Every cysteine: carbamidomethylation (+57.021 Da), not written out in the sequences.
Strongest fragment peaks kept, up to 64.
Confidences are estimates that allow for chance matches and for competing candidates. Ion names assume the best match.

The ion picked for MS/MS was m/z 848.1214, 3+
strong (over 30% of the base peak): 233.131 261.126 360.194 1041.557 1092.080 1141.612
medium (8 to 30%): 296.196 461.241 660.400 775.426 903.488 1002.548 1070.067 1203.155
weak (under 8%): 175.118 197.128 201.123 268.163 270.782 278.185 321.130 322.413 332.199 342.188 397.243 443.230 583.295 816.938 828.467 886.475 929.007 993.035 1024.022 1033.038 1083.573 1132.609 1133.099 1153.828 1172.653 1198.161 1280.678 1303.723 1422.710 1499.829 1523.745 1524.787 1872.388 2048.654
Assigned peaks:
y1: 175.118
b2-64: 197.128
int. VT: 201.123
a2: 233.131
b2: 261.126
b3-64: 296.196
a3: 332.199
b3-18: 342.188
b3: 360.194
b4-64: 397.243
b4-18: 443.230
b4: 461.241
int. PQSNR: 583.295
y6: 660.400
y7: 775.426
y15(2+): 828.467
y8-17: 886.475
y8: 903.488
y17(2+): 929.007
y18(2+): 993.035
y9: 1002.548
y19-17(2+): 1033.038
y19(2+): 1041.557
y20-17(2+): 1083.573
y20(2+): 1092.080
y21-18(2+): 1132.609
y21-17(2+): 1133.099
y21(2+): 1141.612
y11: 1172.653
y22(2+): 1198.161
y14: 1499.829
b14-17: 1523.745
Candidate: M[Oxidation]IVTPQSNRPVMGIVQDTLTAVR [very strong, 99%]
Precursor mass error: +0.7 ppm | Matched intensity: 88% | Cleavages seen: 14 of 22 | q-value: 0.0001 | Protein: DNA-directed RNA polymerase II subunit RPB1 (POLR2A, P24928) | Position in protein: 524-546 | Neutral mass: 2541.342 Da | Stretches of unproven order: S7-N8, P10-M12, G13-I14, T18-V22

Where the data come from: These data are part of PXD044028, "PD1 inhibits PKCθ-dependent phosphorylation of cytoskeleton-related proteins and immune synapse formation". The sample comes from Homo sapiens. The proteins had been digested by trypsin.